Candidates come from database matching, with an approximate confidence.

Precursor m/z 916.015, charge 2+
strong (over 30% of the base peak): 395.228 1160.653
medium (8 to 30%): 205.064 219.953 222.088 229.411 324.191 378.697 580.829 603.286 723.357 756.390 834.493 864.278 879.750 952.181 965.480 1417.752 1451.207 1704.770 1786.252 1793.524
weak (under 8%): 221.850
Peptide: [Gln->pyro-Glu]-QVLAYLPQTHAIAGIPR, probability 0.90
Modified residues: cyclisation to pyroglutamate on the N-terminus | Matched intensity: 57% | Protein match: ER membrane protein complex subunit 1 (CTHT_0014680, G0S1S9) | Organism: Chaetomium thermophilum | Precursor neutral mass: 1830.015 Da | Residues whose order the peaks leave open: Q1-L3, Y5-L6, P7-T9, H10-R17
Marked peaks: 1160.653 = y11; 395.228 = b4; 324.191 = b3; 580.829 = y11^2; 834.493 = y8

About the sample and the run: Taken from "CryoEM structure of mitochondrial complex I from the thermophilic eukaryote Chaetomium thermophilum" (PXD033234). Biological source: Thermochaetoides thermophila. Recorded for this sample: material: purified mitochondrial complex I. The digestion used trypsin. The instrument was Orbitrap Fusion Lumos, and the fragmentation method was HCD.